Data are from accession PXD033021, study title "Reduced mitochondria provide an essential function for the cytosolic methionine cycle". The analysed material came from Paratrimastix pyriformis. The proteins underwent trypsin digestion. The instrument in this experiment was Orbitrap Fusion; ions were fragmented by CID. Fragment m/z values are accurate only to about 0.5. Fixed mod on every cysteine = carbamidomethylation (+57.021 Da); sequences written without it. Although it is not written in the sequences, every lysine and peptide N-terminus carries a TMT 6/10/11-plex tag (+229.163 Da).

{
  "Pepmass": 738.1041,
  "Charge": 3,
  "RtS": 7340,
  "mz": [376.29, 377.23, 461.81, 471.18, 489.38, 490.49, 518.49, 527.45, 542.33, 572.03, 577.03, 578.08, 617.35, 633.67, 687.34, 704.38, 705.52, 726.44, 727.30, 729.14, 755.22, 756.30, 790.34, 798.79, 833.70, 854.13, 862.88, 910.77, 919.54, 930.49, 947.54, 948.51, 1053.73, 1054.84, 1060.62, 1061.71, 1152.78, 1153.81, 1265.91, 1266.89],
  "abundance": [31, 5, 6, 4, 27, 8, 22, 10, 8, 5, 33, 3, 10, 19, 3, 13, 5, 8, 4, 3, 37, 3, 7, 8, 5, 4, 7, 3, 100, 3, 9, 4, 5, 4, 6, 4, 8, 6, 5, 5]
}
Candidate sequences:
  ALQPAETLVINESQLK	99%
Molecular formula: C93[13C]8H172N22[15N]2O30; Monoisotopic mass: 2211.2880 Da; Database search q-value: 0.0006; Protein: Flavodoxin-like domain-containing protein (PAPYR_5731, A0ABQ8UH26); Position in protein: 154-169; Cleavage: one end was not made by the enzyme
Annotation: 755.22 b12++, 577.03 b9++, 376.29 y1, 489.38 y2, 518.49 b8-H2O++, 633.67 b10++, 704.38 y4, 527.45 b8++, 617.35 y3, 947.54 y6, 798.79 b13++, 542.33 b3, 1152.78 b9, 490.49 y2 isotope, 1153.81 b9 isotope, 1060.62 y7, 377.23 y1 isotope, 1265.91 b10, 705.52 y4 isotope, 1053.73 b8, 948.51 y6 isotope, 1054.84 b8 isotope, 1061.71 y7 isotope, 930.49 y6-NH3